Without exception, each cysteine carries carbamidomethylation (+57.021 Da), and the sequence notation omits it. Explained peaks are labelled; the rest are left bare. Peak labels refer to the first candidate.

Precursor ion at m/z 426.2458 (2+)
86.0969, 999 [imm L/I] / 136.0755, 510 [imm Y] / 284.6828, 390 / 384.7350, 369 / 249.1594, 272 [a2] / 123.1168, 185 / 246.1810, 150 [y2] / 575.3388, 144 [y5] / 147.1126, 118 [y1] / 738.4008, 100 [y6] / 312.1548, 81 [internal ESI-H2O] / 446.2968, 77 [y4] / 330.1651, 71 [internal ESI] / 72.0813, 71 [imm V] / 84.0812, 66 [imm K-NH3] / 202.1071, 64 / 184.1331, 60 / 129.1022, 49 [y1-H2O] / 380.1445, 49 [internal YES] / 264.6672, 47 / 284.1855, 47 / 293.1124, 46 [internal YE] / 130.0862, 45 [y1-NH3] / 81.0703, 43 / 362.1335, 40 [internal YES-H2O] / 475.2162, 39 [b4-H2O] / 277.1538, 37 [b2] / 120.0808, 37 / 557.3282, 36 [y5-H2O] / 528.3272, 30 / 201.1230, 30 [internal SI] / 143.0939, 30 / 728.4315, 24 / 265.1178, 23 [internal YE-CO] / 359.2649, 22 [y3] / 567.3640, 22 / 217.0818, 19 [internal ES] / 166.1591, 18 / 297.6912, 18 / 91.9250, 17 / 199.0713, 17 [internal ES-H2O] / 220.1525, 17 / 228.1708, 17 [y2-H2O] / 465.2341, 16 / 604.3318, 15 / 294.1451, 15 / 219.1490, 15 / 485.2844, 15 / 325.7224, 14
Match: LYESIVK - 0.99
Chemical formula: C40H66N8O12
Error: -3.5 ppm
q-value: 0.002
Observed mass: 850.477 Da
Residues whose order the peaks leave open: none

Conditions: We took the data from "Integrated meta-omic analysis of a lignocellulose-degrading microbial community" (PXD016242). The digestion used trypsin. The peptide ions were fragmented by HCD; the mass spectrometer was Q Exactive.